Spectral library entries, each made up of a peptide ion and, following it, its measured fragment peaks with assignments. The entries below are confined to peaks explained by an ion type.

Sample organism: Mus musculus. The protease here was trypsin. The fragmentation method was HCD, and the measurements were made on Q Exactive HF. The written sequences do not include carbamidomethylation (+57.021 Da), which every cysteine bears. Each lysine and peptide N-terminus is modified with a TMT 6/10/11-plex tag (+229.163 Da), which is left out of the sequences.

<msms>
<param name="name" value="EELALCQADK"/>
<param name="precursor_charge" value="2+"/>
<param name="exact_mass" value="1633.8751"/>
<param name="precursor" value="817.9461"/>
<mass>230.17 289.10 331.22 359.21 376.28 460.26 488.26 491.30 562.34 573.34 601.34 672.38 690.40 785.46 850.43 917.50 945.49 963.51 1034.55 1073.55 1147.63 1259.61</mass>
<abundance>100 6 6 19 45 10 33 8 7 7 30 38 3 14 9 3 3 3 6 2 2 3</abundance>
<label>"whole tag" "CQ internal" "a1" "b1" "y1" "a2" "b2" "y2" "y3" "a3" "b3" "b4" "y4" "b5" "y5" "a6" "b6" "y6" "y7" "b7" "y8" "b9"</label>
</msms>
Certainty: 99%

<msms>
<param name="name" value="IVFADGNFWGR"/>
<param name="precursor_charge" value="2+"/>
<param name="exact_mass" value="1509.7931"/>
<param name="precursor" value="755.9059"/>
<mass>120.08 158.09 159.09 172.07 175.12 230.17 232.14 287.10 306.16 315.26 319.14 334.15 343.25 401.19 414.33 418.22 442.32 565.29 589.39 660.43 736.35 775.45 832.48 918.52 922.42 946.52 1069.49 1168.55</mass>
<abundance>25 11 36 4 19 100 7 4 4 30 8 5 39 8 4 6 22 4 14 4 53 12 7 5 4 13 7 10</abundance>
<label>"imm(F)" "y1-NH3" "imm(W)" "GN internal" "y1" "whole tag" "y2" "DGN internal" "FW-CO internal" "a1" "GNF internal" "FW internal" "b1" "y3-NH3" "a2" "y3" "b2" "y4" "b3" "b4" "y6" "b5" "b6" "a7" "y8" "b7" "y9" "y10"</label>
</msms>
Certainty: 99%

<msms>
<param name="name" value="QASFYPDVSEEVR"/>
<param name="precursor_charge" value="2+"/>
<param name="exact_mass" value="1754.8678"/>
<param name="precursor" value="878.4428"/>
<mass>120.08 136.08 158.09 175.12 213.09 217.08 230.17 257.16 274.19 312.16 330.23 346.12 358.23 401.27 403.23 429.27 445.19 488.30 498.29 516.30 619.30 635.37 645.36 657.27 663.37 718.37 798.43 826.43 930.45 1038.51 1398.65</mass>
<abundance>11 24 23 81 46 12 100 17 82 26 59 15 87 12 24 33 12 9 12 56 11 20 12 12 48 96 20 50 27 20 15</abundance>
<label>"imm(F)" "imm(Y)" "y1-NH3" "y1" "PD internal" "SE internal" "whole tag" "y2-NH3" "y2" "PDV internal" "a1" "SEE internal" "b1" "a2" "y3" "b2" "VSEE internal" "a3" "b3-H2O" "b3" "y5" "a4" "b4-H2O" "PDVSEE internal" "b4" "y6" "a5" "b5" "y8" "b7" "y12"</label>
</msms>
Certainty: 99%

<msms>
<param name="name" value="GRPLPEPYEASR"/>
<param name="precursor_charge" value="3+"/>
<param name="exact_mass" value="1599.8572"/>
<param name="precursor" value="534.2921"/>
<mass>136.08 158.09 175.12 199.11 222.15 227.10 230.17 233.13 245.12 261.12 262.16 293.11 327.22 333.19 390.17 426.27 440.27 461.20 462.23 488.79 523.32 570.32 625.29 634.85 636.40 722.35 851.39 862.50 948.44 1158.58</mass>
<abundance>18 22 44 20 8 15 20 29 12 19 13 6 7 27 22 100 26 8 14 17 8 13 19 15 35 67 8 9 29 10</abundance>
<label>"imm(Y)" "y1-NH3" "y1" "PE-CO internal" "b2²⁺" "PE internal" "whole tag" "PY-CO internal" "y2-NH3" "PY internal" "b3-NH3²⁺" "YE internal" "b4²⁺" "y3" "EPY internal" "b2-NH3" "b6²⁺" "PYEA internal" "y4" "b7²⁺" "b3-NH3" "b8²⁺" "y5" "b9²⁺" "b4-NH3" "y6" "y7" "b6-NH3" "y8" "y10"</label>
</msms>
Certainty: 99%